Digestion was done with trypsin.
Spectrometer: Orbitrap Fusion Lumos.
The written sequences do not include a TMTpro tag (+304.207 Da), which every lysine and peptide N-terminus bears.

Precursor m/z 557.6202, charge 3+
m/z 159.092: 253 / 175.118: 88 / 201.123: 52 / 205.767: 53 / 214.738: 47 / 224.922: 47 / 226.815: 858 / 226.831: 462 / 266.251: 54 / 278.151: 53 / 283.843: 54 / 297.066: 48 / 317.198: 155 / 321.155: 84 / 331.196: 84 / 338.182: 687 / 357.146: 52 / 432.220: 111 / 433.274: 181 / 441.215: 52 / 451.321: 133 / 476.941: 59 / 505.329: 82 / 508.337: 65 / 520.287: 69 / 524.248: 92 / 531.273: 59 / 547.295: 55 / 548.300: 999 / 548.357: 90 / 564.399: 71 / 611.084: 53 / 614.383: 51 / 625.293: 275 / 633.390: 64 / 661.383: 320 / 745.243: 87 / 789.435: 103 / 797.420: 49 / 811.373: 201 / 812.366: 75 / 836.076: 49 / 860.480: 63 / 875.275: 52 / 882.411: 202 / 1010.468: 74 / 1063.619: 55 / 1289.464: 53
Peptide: QDIQAWTADYR (0.99)
Theoretical neutral mass: 1669.8385 Da | Error: +0.2 ppm | Share of listed intensity explained: 53% | Observed mass: 1669.839 Da | Order not fixed by the main ion series: A8-D9
Peaks accounted for:
immonium W 159.092
y1 175.118
y2-NH3 321.155
y2 338.182
b1 433.274
y4 524.248
b2-NH3 531.273
b2 548.300
y5 625.293
a3 633.390
b3 661.383
b4 789.435
y6 811.373
b5 860.480
y7 882.411
y8 1010.468